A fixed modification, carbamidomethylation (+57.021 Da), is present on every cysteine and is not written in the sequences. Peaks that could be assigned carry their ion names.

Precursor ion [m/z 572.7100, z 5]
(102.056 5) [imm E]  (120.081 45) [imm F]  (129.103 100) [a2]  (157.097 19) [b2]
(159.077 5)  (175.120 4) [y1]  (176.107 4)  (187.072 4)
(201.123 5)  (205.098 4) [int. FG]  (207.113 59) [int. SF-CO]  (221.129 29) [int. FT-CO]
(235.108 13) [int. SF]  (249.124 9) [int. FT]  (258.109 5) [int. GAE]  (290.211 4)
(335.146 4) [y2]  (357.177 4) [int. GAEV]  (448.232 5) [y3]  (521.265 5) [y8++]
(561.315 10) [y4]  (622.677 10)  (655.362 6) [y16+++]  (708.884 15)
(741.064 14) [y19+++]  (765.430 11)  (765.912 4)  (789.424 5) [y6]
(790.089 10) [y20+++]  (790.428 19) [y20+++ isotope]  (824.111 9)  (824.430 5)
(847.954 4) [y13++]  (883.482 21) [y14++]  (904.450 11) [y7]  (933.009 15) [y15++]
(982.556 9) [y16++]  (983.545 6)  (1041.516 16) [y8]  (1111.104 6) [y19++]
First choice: GVSFTFGAEVVAKFLHKHDLDLICR, highly likely
Elemental formula: C131H203N35O35S
Monoisotopic mass: 2858.4902 Da
Cleavages seen: 14 of 24
Order not fixed by the main ion series: G1-V2, S3-T5, G7-E9, K13-K17, L20-D21

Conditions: The analysed material came from Homo sapiens. Sample conditions: material: peripheral blood mononuclear cells; treatment: inflammatory stimulation plus dexamethasone; extract: nuclear proteins; method: Q Exactive LC-MS/MS. The digesting enzyme was trypsin. Frag. method: HCD.